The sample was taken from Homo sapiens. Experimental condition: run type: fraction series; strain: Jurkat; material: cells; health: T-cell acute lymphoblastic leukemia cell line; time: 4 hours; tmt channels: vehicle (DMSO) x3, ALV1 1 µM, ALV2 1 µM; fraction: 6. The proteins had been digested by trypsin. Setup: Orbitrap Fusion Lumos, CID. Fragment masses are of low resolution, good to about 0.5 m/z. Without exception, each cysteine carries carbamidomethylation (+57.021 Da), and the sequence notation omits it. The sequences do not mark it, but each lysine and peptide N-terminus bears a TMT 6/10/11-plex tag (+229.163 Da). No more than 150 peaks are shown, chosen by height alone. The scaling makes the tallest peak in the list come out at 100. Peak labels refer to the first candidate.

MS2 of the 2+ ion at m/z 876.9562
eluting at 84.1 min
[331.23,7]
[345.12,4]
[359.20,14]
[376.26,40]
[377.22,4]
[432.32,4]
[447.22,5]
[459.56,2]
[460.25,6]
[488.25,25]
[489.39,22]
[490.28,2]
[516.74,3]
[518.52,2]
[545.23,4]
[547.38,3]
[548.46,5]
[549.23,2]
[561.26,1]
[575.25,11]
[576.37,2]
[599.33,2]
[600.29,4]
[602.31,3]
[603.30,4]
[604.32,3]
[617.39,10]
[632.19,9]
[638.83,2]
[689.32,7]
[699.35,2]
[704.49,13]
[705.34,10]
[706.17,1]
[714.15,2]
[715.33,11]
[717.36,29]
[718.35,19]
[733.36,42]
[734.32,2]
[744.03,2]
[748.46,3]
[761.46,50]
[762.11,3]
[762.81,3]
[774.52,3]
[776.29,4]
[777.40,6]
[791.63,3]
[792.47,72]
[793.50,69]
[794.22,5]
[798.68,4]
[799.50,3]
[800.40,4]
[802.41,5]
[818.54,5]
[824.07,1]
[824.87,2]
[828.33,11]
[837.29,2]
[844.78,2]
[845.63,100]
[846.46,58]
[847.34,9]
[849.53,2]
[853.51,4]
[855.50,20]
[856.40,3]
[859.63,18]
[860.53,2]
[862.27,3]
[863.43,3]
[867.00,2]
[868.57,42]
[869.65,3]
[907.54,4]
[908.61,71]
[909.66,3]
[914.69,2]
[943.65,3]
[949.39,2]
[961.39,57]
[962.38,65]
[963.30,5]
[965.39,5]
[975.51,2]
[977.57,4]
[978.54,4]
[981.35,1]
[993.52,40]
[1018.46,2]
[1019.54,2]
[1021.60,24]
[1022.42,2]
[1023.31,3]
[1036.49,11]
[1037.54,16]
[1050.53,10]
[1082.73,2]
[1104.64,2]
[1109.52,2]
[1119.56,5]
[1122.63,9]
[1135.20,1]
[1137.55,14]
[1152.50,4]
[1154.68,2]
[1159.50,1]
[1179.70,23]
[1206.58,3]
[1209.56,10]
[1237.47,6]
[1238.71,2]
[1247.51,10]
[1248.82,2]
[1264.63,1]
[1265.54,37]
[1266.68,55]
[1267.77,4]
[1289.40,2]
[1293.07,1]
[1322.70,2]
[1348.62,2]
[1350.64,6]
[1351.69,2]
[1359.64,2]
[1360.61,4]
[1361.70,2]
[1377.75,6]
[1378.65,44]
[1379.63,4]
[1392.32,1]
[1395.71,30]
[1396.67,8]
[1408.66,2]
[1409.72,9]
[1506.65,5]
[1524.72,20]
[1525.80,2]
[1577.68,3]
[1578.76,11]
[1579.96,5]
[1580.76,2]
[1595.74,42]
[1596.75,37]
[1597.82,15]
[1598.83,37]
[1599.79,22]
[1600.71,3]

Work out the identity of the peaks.
y(1) +K 376.26
y(2) +A 447.22
y(3) +T 548.46
y(5) +PF 792.47
y(6) +D 907.54
y(7) +E 1036.49
b(1) +D 345.12
b(2) +S 432.32
b(3) +I 545.23
b(4) +G 602.31
b(5) +D 717.36
b(7) +ED 961.39
b(11) 1377.75
y(1)-NH3 359.20
y(5)-H2O 774.52
y(7)-H2O 1018.46
y(7)-NH3 1019.54
b(5)-H2O 699.35
b(6)-H2O 828.33
b(11)-H2O 1359.64
a(5) 689.32
y(1) isotope 377.22

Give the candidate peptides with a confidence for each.
DSIGDEDPFTAK
Chance of being right: 0.99

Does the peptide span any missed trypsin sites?
None.

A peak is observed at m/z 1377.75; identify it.
The peak at m/z 1377.75 comes from b(11), that is, the first 11 residues (DSIGDEDPFTA), charge 1+.